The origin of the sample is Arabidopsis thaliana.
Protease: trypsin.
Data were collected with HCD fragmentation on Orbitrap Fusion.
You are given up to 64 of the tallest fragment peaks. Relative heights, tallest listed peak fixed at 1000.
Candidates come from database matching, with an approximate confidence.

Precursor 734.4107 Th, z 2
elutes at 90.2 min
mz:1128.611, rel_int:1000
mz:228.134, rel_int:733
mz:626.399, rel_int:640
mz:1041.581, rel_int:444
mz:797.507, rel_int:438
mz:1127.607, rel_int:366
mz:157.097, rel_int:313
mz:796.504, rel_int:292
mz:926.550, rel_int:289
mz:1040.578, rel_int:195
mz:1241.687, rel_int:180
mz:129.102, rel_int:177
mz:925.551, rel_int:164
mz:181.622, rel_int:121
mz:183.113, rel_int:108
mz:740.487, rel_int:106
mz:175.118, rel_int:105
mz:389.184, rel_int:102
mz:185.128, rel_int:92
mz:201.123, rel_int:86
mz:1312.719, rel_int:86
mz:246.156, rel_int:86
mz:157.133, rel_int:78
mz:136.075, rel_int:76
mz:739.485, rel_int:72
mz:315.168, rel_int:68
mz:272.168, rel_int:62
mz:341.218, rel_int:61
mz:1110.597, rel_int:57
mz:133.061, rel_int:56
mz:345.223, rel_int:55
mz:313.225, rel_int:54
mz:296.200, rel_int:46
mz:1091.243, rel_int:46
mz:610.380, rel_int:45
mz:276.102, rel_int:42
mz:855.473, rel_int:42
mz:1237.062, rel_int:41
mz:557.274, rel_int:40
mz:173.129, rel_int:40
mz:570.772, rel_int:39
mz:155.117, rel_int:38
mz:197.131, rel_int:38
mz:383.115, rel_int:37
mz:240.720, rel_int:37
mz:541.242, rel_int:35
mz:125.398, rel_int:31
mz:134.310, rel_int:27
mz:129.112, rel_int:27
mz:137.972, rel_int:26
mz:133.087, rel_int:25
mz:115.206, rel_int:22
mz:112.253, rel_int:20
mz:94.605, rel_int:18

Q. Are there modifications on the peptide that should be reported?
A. Modifications to report: none.

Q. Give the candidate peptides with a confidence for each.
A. GVALSDEGLPAIVAR
Match probability: 0.99
Alternatives: none

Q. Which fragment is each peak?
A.
129.102 a2
129.112 immonium R
157.097 b2
157.133 internal-AL-CO
173.129 internal-LS-CO
175.118 y1
183.113 internal-LS-H2O
185.128 internal-AL
201.123 internal-LS
228.134 b3
246.156 y2
313.225 a4
341.218 b4
345.223 y3
626.399 y6
739.485 y7
796.504 y8
925.551 y9
1040.578 y10
1127.607 y11